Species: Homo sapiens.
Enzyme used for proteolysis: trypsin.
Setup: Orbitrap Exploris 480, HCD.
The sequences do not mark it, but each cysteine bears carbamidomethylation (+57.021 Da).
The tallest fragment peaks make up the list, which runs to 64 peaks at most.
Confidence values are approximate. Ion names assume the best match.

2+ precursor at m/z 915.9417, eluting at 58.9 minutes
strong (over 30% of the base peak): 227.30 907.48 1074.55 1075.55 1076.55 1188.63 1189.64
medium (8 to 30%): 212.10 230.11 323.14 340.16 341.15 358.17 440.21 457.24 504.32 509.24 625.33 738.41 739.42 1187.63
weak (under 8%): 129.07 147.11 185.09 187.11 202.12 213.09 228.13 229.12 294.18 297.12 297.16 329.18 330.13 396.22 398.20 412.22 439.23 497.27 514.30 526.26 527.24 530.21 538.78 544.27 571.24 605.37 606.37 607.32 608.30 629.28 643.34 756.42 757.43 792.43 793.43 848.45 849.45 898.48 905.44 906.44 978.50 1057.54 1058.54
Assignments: 514.30 y4; 643.34 y5; 905.44 y7; 229.12 b2; 629.28 b6; 497.27 y4-NH3; 625.33 y5-H2O; 544.27 y9-H2O 2+; 906.44 y7 iso1
Candidate: VEEEAAPSIFDEPLER (probable)
Monoisotopic mass: 1829.8683 Da | Share of listed intensity explained: 6% | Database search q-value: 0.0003 | Protein match: Leiomodin-1 (LMOD1, P29536) | Location: 309-324 | Taxon: Homo sapiens | Order taken from the database: V1-E2, E3-A6, P7-I9, F10-D11, P13-R16
Likely also present: QTQVSVLPEGGETPLFK (2+), giving 147.11 y1; 230.11 b2; 294.18 y2; 358.17 b3; 457.24 b4; 504.32 y4; 605.37 y5; 756.42 b7; 848.45 y8; 1074.55 y10; 1187.63 y11